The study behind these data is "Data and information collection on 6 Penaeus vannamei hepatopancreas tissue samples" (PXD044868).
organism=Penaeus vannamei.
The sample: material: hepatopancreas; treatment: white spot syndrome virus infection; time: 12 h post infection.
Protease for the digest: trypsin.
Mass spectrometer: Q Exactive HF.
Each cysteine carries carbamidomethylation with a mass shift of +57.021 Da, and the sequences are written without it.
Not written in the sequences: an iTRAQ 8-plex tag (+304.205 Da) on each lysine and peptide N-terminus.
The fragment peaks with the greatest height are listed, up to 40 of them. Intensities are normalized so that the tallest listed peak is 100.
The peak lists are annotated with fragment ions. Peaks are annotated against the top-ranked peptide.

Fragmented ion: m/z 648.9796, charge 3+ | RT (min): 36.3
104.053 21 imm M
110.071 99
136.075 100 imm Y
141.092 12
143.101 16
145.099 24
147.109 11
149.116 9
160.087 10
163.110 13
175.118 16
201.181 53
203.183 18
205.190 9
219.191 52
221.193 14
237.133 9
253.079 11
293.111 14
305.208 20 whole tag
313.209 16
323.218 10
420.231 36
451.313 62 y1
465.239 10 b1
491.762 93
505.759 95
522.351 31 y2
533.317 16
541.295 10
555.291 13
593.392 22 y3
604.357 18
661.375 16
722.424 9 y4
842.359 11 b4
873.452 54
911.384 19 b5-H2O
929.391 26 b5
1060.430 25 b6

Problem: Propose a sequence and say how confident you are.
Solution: CFDDSMYEAAK [99%]

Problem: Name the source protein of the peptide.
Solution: Clathrin heavy chain (A0A1B1LJC9), residues 1212 to 1222 (other genes whose proteins hold it: 1).